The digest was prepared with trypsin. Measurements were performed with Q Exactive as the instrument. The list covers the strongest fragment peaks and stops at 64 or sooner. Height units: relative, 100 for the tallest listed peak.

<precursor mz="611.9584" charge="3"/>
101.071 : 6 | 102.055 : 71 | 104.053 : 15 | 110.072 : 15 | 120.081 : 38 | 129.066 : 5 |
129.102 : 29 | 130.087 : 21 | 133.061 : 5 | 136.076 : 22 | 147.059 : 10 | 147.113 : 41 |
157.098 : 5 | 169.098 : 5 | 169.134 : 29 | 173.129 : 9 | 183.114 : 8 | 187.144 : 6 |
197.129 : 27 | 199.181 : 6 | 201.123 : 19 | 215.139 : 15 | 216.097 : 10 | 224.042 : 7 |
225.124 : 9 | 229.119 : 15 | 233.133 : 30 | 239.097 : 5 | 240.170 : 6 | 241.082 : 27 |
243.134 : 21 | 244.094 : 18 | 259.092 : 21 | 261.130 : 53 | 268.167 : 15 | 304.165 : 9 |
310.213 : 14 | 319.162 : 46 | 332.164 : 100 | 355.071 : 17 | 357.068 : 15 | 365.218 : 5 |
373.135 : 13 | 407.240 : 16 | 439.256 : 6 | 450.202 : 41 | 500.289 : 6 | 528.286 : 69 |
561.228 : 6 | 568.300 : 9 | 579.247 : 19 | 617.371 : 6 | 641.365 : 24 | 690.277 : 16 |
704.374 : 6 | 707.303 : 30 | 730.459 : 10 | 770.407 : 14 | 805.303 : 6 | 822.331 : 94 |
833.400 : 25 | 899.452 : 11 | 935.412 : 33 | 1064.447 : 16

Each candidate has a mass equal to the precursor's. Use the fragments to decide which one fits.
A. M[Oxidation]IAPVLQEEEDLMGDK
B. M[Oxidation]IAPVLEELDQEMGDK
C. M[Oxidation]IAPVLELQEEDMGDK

Candidate B: M[Oxidation]IAPVLEELDQEMGDK. Matches (b and y ions) = 7 for A, 14 for B and 9 for C.

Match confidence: 0.99
Ion assignments:
immonium Q	101.071
immonium E	102.055
immonium M	104.053
y1-H2O	129.102
y1-NH3	130.087
y1	147.113
internal AP	169.098
b2-CH4SO	197.129
internal LD-CO	201.123
internal LE-CO	215.139
internal DQ-CO	216.097
internal LE-H2O	225.124
internal LD	229.119
a2	233.133
internal EE-H2O	241.082
internal LE	243.134
internal DQ	244.094
internal EE	259.092
b2	261.130
b3-CH4SO	268.167
a3	304.165
internal PVL	310.213
y3	319.162
b3	332.164
b4-CH4SO	365.218
internal DQE	373.135
internal PVLE	439.256
y4	450.202
a5	500.289
b5	528.286
y5-H2O	561.228
internal PVLEE	568.300
y5	579.247
b6	641.365
y6-NH3	690.277
y6	707.303
b7	770.407
y7-NH3	805.303
y7	822.331
b8	899.452
y8	935.412
y9	1064.447